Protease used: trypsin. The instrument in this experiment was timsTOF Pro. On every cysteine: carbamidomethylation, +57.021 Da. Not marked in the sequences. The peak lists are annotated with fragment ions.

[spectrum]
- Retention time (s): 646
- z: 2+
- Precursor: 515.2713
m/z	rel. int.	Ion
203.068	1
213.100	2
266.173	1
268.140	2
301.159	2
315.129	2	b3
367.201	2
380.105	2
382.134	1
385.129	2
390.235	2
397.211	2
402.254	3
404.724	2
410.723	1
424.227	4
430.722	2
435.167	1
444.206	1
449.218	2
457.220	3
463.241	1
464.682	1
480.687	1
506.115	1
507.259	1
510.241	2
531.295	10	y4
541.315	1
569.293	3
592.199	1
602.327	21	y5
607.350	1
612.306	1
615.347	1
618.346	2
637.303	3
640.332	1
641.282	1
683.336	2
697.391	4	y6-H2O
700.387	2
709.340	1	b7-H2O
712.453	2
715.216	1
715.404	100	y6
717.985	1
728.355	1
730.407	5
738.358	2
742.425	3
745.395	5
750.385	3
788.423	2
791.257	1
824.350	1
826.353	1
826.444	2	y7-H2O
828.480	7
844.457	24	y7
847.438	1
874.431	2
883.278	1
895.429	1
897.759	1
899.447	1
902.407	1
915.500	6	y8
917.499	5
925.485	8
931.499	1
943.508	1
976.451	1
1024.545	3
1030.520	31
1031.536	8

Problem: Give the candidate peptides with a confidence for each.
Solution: NAELAEVQR - 99%